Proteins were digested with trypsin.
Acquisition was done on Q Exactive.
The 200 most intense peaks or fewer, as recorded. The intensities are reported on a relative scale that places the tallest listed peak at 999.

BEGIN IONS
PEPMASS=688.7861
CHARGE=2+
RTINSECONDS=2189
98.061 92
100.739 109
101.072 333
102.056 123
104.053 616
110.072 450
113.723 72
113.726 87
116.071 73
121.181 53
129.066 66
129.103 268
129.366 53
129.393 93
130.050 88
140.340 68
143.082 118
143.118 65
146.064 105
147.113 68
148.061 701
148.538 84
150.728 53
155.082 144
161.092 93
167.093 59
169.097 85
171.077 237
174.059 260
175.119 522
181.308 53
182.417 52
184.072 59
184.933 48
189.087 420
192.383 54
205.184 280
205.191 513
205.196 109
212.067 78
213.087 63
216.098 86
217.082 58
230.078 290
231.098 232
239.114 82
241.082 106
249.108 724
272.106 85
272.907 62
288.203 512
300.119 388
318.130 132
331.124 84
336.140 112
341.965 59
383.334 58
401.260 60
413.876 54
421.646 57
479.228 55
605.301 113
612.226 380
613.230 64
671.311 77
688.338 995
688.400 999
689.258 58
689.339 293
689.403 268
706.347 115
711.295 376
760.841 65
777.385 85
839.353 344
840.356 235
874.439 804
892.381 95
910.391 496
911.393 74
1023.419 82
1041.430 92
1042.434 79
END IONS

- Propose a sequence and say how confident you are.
  HTDEEVQAMSTE [high]

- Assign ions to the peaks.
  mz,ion
249.11,y2
148.06,y1
104.05,imm M
910.39,b8
110.07,imm H
612.23,b5
711.30,b6
839.35,b7
101.07,imm Q
840.36,b7+i
231.10,y2-H2O
318.13,y3-H2O
102.06,imm E
336.14,y3
892.38,b8-H2O
1041.43,b9
130.05,y1-H2O
239.11,b2
1042.43,b9+i
911.39,b8+i
613.23,b5+i

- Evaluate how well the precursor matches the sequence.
  m/z (calc) = 688.7854; error = +1.1 ppm.

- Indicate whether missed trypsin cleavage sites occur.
  No site was missed.

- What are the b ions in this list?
  b2, b5, b6, b7, b8 and b9.